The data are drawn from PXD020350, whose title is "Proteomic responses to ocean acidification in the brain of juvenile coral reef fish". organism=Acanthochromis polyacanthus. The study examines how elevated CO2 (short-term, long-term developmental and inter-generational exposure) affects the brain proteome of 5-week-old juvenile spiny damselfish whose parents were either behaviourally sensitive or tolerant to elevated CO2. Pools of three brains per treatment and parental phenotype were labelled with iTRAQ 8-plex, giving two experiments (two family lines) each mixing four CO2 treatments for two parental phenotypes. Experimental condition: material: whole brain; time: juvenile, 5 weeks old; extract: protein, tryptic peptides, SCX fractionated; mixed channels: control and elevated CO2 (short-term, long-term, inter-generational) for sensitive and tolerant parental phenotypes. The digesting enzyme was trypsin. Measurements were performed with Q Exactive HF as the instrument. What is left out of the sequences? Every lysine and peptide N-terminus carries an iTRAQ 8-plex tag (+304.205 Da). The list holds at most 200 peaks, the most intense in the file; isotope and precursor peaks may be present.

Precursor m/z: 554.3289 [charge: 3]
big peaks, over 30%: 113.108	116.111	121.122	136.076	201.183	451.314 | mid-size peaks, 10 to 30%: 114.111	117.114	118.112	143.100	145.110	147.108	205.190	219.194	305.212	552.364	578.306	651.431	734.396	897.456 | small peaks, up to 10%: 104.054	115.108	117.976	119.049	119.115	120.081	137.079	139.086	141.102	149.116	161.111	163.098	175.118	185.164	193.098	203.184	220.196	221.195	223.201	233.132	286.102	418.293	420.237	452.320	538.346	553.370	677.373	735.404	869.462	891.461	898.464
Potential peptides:
- SADVGYLVTK [0.99]
PTMs: only the fixed ones
Theoretical neutral mass: 1659.9657 Da
Explained intensity: 73%
Cleavages seen: 7 of 9
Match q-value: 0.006
Measured neutral mass: 1659.965 Da
Residues whose order the peaks leave open: S1-D3
Annotated peaks: 113.108: reporter, 114.111: reporter, 115.108: reporter, 116.111: reporter, 117.114: reporter, 118.112: reporter, 119.115: reporter, 121.122: reporter, 136.076: immonium Y, 137.079: immonium Y 13C, 305.212: cleaved tag, 451.314: y1, 452.320: y1 13C, 552.364: y2, 553.370: y2 13C, 578.306: b3, 651.431: y3, 677.373: b4, 734.396: b5, 735.404: b5 13C, 869.462: a6, 897.456: b6, 898.464: b6 13C